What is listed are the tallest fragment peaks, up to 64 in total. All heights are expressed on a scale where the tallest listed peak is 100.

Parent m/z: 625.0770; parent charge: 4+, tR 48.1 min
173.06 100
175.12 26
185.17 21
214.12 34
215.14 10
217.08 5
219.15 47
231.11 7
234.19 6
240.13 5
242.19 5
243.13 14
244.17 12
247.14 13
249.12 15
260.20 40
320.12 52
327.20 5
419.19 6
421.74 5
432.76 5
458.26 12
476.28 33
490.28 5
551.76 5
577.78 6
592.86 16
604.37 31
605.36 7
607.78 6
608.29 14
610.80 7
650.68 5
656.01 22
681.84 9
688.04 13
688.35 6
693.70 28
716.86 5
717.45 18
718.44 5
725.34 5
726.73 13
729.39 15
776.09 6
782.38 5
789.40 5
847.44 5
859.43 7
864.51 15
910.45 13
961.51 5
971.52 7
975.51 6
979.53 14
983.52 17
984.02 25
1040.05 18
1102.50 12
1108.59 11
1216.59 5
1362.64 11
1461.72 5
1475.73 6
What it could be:
- [Carbamyl]-EFVISDRKELEEDFIKSELK (0.99)
Modified residues: carbamylation on the N-terminus | Mass error: +1.6 ppm | Bond coverage: 11 of 19 | Source protein: Coactosin-like protein (COTL1, Q14019) | Position in protein: 111-130 | Protein's organism: Homo sapiens | Neutral mass: 2496.279 Da | Residues whose order the peaks leave open: S5-E11, S17-E18, L19-K20
Identified fragments:
b1	173.06
b2	320.12
int(FV-CO)	219.15
y2	260.20
y4	476.28
y5	604.37
y17+++	693.70
y16++ isotope	984.02
y16+++	656.01
y17++	1040.05
y6	717.45
y16++	983.52
y7	864.51
int(EL)	243.13
int(FV)	247.14
y18+++	726.73
y4-H2O	458.26
y9	1108.59
int(EL-CO)	215.14
b3	419.19
int(SE)	217.08
y7++	432.76
y8++	490.28
y2-H2O	242.19

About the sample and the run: The sample was sourced from Homo sapiens. Experimental condition: material: lung tissue; clinical group: lung squamous cell carcinoma tumor; method: label-free LC-MS/MS, Q Exactive, basic reversed-phase fractionation; fraction: bRPLC fraction 01. Digestion: trypsin. Precursors were fragmented using HCD.